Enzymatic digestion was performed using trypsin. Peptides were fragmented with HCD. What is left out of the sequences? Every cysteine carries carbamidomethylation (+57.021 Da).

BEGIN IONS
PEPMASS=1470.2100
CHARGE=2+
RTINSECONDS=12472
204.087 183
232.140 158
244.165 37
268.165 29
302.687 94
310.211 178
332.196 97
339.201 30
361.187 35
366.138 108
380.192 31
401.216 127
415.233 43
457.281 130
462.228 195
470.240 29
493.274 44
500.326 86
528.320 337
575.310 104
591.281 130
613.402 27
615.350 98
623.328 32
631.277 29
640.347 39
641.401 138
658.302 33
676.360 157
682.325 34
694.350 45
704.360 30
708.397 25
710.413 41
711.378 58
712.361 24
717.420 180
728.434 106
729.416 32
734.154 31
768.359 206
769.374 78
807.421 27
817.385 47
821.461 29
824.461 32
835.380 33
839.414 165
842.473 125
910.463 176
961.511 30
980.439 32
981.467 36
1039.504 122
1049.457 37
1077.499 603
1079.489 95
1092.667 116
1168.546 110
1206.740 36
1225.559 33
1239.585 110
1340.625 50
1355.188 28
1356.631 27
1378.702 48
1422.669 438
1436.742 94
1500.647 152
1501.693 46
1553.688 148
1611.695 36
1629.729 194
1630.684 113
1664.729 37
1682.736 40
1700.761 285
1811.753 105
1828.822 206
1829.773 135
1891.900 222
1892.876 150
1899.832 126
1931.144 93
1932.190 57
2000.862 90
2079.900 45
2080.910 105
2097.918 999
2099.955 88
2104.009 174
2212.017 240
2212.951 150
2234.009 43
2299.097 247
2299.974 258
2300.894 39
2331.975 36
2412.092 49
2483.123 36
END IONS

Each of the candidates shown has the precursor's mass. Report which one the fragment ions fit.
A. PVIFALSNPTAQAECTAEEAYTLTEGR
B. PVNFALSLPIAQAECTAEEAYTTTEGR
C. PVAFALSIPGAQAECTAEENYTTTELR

A - PVIFALSNPTAQAECTAEEAYTLTEGR. b and y ions matched in the spectrum: 28 for A, 7 for B and 2 for C.

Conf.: 99%
Matched peaks:
* 2097.918 = y19
* 528.320 = b5
* 1700.761 = y15
* 2212.017 = y20
* 1828.822 = y16
* 462.228 = y4
* 1629.729 = y14
* 310.211 = b3
* 910.463 = y8
* 839.414 = y7
* 232.140 = y2
* 676.360 = y6
* 1500.647 = y13
* 641.401 = b6
* 457.281 = b4
* 1899.832 = y17
* 842.473 = b8
* 1039.504 = y9
* 1168.546 = y10
* 1239.585 = y11
* 728.434 = b7
* 1811.753 = y16-NH3
* 2080.910 = y19-NH3
* 575.310 = y5
* 332.196 = int IFA
* 2000.862 = y18
* 500.326 = a5
* 1340.625 = y12
* 2412.092 = y22
* 2079.900 = y19-H2O
* 710.413 = b7-H2O
* 1682.736 = y15-H2O
* 1049.457 = y19++
* 1611.695 = y14-H2O
* 2483.123 = y23
* 361.187 = y3
* 824.461 = b8-H2O
* 613.402 = a6